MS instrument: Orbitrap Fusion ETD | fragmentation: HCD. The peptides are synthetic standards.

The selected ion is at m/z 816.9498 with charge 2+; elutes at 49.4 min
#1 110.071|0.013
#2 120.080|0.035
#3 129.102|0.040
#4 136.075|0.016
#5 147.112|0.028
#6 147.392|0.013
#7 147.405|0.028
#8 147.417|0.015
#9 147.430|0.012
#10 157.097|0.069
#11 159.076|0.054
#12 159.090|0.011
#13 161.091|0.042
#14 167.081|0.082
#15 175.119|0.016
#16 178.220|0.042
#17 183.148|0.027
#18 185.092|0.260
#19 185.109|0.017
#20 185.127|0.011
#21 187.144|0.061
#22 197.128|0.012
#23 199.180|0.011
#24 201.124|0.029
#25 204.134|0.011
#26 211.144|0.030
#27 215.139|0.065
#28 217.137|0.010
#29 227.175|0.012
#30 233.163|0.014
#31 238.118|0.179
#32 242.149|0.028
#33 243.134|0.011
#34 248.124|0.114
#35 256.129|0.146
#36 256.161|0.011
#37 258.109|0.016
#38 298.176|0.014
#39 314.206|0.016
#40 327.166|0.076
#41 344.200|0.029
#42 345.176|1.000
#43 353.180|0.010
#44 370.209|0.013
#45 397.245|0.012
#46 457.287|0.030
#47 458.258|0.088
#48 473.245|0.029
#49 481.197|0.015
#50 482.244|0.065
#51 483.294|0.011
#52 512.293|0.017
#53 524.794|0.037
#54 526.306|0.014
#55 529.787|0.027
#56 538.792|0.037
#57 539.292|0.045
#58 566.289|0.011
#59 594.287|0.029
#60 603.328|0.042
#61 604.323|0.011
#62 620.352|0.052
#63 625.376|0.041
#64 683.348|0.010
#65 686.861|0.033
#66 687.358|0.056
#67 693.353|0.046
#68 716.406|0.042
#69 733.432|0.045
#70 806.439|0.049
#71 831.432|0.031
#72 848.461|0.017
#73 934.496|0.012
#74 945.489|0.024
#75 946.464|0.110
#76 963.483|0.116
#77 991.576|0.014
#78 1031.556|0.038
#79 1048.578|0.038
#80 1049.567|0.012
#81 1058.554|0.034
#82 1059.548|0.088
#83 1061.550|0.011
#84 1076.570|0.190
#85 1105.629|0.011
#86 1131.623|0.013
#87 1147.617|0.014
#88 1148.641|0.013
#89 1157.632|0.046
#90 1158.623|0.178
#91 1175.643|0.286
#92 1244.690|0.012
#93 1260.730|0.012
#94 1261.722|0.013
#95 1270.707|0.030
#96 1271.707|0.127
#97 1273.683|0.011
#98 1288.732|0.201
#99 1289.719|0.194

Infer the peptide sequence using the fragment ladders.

Taking the precursor at m/z 816.9498 with its charge of 2+, we get a neutral mass of 1631.885 Da.

The y ladder begins at 19.018 (water plus a proton) and is read from the C-terminus:
y2 161.091: +142.073 = a gap consistent with A + A
y3 248.124: +87.033 = S
y4 345.176: +97.052 = P
y5 458.258: +113.082 = L/I
Last y ion to MH+: 1174.63 = a stretch that the mass alone does not identify

From a start of one proton (1.007), the b ions read from the N-terminal end:
b2 242.149: +241.142 = possibly L/I + Q
b3 370.209: +128.060 = Q
b4 483.294: +113.085 = L/I
b5 620.352: +137.058 = H
b6 733.432: +113.080 = L/I
b7 848.461: +115.029 = D
b8 963.483: +115.022 = D
b9 1076.570: +113.087 = L/I
b10 1175.643: +99.073 = V
b11 1288.732: +113.089 = L/I

So far the sequence reads (241.142 Da)QLHLDDLVLPS(142.073 Da), with masses in place of the unread parts. L stands for leucine or isoleucine, which have the same mass.

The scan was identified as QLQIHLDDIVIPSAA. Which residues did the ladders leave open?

The gap of 241.142 is QL, calculated 241.143.
The gap of 142.073 is AA, calculated 142.074.
Whole peptide: calculated 1631.888 Da, measured 1631.885.

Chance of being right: 99%
Peak assignments: immonium H 110.07; int. PS-28 157.10; int. SA 159.08; y2 161.09; int. PS-18 167.08; int. IP-28 183.15; int. PS 185.09; int. IP 211.14; int. PSA-18 238.12; b2 242.15; y3 248.12; int. PSA 256.13; int. IPS 298.18; y4-18 327.17; y4 345.18; b3-17 353.18; b3 370.21; int. VIPS 397.25; y5 458.26; b8-18^2 473.25; int. HLDD 481.20; b8^2 482.24; b4 483.29; b9-18^2 529.79; b9^2 538.79; b9^2 M+1 539.29; b5-17 603.33; b5-17 M+1 604.32; b5 620.35; b6-17 716.41; b6 733.43; b7-17 831.43; b7 848.46; b8-18 945.49; b8-17 946.46; b8 963.48; a9 1048.58; a9 M+1 1049.57; b9-18 1058.55; b9-17 1059.55; b9 1076.57; b10-18 1157.63; b10-17 1158.62; b10 1175.64; a11 1260.73; a11 M+1 1261.72; b11-18 1270.71; b11-17 1271.71; b11 1288.73; b11 M+1 1289.72